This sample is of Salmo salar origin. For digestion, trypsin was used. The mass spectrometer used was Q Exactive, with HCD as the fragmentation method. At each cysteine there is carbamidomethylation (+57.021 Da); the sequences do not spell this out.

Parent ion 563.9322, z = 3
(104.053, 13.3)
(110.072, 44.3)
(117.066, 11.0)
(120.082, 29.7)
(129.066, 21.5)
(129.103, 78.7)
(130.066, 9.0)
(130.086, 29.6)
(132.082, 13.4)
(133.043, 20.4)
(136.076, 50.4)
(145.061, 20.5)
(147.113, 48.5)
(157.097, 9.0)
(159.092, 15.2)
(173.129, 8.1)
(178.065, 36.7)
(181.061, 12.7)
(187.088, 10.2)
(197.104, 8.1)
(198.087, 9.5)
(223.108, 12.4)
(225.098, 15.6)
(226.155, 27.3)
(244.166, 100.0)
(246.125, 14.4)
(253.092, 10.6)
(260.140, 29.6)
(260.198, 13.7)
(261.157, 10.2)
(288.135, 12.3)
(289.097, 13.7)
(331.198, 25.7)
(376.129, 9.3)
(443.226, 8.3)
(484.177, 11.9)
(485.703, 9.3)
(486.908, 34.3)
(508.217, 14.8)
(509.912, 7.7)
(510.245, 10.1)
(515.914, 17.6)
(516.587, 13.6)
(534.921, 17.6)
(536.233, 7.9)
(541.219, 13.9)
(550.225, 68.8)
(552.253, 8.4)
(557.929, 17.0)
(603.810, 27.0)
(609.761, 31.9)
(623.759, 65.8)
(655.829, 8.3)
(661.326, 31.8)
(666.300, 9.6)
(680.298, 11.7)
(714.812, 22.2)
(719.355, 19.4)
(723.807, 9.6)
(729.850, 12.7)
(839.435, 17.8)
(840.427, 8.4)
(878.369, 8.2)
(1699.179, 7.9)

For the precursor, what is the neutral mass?
M = (m/z − 1.00728) × 3 = 1688.775 Da.

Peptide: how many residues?
Peptide length = 15 residues.

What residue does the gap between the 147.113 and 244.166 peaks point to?
The observed gap, 97.053, agrees with the residue mass of proline (P), 97.053.

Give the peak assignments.
* 244.166 = y2+
* 129.103 = y1-H2O+
* 550.225 = b10++
* 623.759 = b11++
* 147.113 = y1+
* 110.072 = Imm-H
* 486.908 = y12+++
* 661.326 = y11++
* 120.082 = Imm-F
* 130.086 = y1-NH3+
* 226.155 = y2-H2O+
* 603.810 = y10++
* 331.198 = y3+
* 714.812 = b13-H2O++
* 145.061 = b2+
* 534.921 = y14+++
* 515.914 = y13+++
* 557.929 = precursor-H2O+++
* 225.098 = internal SH
* 541.219 = b10-H2O++
* 729.850 = y12++
* 484.177 = b5+
* 680.298 = b12++
* 117.066 = a2+
* 253.092 = internal HD
* 485.703 = b9++
* 157.097 = y3-H2O++
* 197.104 = internal SH-CO

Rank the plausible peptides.
1. SGSHDSRDQEFISPK | very high